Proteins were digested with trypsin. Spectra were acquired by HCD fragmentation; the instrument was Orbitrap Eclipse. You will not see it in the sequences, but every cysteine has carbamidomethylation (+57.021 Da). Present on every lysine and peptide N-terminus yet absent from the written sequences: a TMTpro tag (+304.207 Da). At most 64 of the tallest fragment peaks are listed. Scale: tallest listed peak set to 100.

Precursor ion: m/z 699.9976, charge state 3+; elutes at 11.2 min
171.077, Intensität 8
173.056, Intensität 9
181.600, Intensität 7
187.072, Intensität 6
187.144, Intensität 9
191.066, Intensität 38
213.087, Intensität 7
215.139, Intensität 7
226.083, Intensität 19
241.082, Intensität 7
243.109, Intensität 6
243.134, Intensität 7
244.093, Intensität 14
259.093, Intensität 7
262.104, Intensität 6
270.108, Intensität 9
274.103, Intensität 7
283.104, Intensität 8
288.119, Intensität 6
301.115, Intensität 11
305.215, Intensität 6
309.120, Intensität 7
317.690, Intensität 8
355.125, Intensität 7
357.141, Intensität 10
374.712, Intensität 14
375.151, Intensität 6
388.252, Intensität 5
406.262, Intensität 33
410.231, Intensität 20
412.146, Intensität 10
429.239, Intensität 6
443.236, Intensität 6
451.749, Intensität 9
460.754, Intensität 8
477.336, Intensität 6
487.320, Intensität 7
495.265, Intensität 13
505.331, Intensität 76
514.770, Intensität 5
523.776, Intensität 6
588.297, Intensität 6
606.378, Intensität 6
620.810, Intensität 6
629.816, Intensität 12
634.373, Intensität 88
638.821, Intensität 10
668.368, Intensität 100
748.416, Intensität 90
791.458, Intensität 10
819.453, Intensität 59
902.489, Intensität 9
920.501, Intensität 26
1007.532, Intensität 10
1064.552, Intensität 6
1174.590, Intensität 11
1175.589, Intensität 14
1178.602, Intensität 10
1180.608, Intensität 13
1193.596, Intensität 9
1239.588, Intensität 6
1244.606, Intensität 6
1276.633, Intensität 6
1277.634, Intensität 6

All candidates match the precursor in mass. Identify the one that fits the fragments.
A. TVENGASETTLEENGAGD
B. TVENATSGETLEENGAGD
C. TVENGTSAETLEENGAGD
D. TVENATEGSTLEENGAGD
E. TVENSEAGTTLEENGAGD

TVENATSGETLEENGAGD, choice B.

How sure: very strong, 99%
What each peak is:
mz,ion
173.06,y2-H2O
187.07,int GE
187.14,int TL-CO
191.07,y2
215.14,int TL
241.08,int EE-H2O
243.11,int NGA
243.13,int LE
244.09,y3-H2O
259.09,int EE
262.10,y3
270.11,int GET-H2O
274.10,int SGE
288.12,int GET
301.12,y4-H2O
305.22,intact tag
375.15,int TSGE
406.26,b1
477.34,a2
487.32,b2-H2O
505.33,b2
606.38,a3
634.37,b3
748.42,b4
791.46,a5
819.45,b5
902.49,b6-H2O
920.50,b6
1007.53,b7
1064.55,b8
1175.59,b9-H2O
1193.60,b9
1276.63,b10-H2O
1277.63,b10-H2O 13C